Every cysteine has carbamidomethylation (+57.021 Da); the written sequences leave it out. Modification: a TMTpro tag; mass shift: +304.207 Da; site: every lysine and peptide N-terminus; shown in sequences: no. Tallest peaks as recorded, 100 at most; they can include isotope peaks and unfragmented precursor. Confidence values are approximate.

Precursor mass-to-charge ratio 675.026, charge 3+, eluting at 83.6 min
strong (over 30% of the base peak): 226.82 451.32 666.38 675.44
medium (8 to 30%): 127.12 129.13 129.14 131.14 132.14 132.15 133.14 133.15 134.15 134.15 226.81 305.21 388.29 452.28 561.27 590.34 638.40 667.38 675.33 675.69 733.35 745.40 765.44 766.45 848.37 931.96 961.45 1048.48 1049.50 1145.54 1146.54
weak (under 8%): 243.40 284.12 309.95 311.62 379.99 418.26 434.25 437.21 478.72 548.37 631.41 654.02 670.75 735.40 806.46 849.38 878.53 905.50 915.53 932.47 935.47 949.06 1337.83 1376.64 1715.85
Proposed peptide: FVDVLPSIN(deam)SGDEVAR
ID confidence: 99%
Close rivals: none
Modified residues: deamidation on N9
Chemical formula: C83[13C]7H144N20[15N]2O30
Share of listed intensity explained: 50%
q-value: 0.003
Species: Bdellovibrio bacteriovorus
Neutral mass: 2022.056 Da
Fragment assignments: [(666.38, "b3"), (132.14, "reporter"), (131.14, "reporter"), (765.44, "b4"), (132.15, "reporter"), (848.37, "y8"), (134.15, "reporter"), (667.38, "b3 isotope"), (133.15, "reporter"), (733.35, "y7"), (133.14, "reporter"), (129.13, "reporter"), (127.12, "reporter"), (1146.54, "y11 isotope"), (134.15, "reporter"), (305.21, "cleaved tag"), (766.45, "b4 isotope"), (1048.48, "y10"), (961.45, "y9"), (1145.54, "y11"), (452.28, "b1"), (129.14, "reporter"), (878.53, "b5"), (849.38, "y8 isotope")]

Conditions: Enzymatic digestion was performed using trypsin. These spectra were measured on Orbitrap Fusion Lumos.